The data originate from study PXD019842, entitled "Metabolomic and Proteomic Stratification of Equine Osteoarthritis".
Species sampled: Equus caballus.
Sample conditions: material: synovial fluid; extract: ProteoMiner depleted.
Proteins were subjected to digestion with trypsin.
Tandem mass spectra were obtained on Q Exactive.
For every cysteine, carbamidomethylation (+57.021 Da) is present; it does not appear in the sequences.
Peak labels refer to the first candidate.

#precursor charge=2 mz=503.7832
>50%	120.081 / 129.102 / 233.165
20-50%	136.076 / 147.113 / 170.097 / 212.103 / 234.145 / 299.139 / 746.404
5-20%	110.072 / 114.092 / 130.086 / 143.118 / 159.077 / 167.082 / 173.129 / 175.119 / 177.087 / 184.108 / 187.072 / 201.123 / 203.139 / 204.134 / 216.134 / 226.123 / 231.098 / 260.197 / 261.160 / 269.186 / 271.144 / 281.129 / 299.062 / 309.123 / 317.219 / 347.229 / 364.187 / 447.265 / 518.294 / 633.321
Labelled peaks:
y_1 147.11
y_2 260.20
y_3 347.23
y_5 518.29
y_6 633.32
y_7 746.40
b_2 261.16
y_1-H2O 129.10
y_1-NH3 130.09
a_2 233.17
immonium F 120.08
Proposed peptides:
* LFLDGNSIK (confidence 99%)
Modifications: none
Chemical formula: C46H75N11O14
Cleavages seen: 6 of 8
Protein: Carboxypeptidase N subunit 2 (CPN2, A0A9L0SFU2)
Observed mass: 1005.552 Da
Peptide ends: one end was not made by the enzyme
Residues the ladder does not order: L1-F2, G5-N6